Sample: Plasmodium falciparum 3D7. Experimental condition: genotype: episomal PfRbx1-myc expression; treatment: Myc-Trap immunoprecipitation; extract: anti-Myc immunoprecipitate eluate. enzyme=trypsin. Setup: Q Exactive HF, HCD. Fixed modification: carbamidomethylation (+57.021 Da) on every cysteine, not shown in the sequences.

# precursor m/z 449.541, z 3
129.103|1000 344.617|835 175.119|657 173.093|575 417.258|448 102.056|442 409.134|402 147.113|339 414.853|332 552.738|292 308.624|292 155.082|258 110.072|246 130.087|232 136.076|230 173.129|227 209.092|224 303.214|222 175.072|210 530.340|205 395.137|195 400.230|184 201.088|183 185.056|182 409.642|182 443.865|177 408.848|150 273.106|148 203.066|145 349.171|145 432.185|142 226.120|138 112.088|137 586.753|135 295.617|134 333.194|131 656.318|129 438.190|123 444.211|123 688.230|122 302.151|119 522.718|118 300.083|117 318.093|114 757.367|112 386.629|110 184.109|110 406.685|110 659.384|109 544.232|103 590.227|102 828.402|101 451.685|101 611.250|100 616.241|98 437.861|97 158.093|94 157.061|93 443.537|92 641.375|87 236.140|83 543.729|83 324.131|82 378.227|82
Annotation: 175.12 y1 +R, 303.21 y2 +K, 417.26 y3 +N, 530.34 y4 +I, 659.38 y5 +E, 406.69 y6++ +D[Cation:K], 552.74 y8++ +YE, 688.23 b5, 344.62 b5++, 409.13 b6++ +E, 586.75 b9++ +INK, 158.09 y1-NH3, 400.23 y3-NH3, 641.38 y5-H2O, 543.73 y8-H2O++, 544.23 y8-NH3++, 226.12 b2-NH3, 443.54 prec-H2O+++, 443.87 prec-NH3+++, 102.06 imm. E, 112.09 imm. R-NH3, 136.08 imm. Y
Sequence: NKYEDEINKR with a potassium ion in place of a proton (+37.956 Da) (unlocalised)
Probability correct: 0.90
Other candidates: none found
Measured neutral mass: 1345.601 Da